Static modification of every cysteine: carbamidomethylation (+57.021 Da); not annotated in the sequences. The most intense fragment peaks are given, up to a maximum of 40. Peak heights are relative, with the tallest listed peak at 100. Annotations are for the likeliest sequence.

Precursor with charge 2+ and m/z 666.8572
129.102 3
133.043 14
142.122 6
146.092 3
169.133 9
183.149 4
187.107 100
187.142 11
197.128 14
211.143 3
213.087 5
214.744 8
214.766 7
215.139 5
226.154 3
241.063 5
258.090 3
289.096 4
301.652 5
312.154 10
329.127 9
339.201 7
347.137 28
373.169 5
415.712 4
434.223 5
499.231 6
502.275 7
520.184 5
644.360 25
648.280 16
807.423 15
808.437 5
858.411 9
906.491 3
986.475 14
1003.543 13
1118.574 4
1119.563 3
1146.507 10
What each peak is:
644.36 y6
807.42 y7
197.13 b2-H2O
1003.54 y9
187.14 a2
312.15 b3-H2O
502.28 y9²⁺
215.14 b2
434.22 y4
1118.57 y10
129.10 y1-H2O
906.49 y8
Proposed sequence: ITDPVYPIGTEK - 99%
Molecular formula: C61H97N13O20
Mass error: +1.9 ppm
Explained intensity: 28%
Bonds covered: 6 of 11
Neutral mass: 1331.700 Da

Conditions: Protease for the digest: trypsin. Fragmentation: HCD; instrument: Q Exactive HF.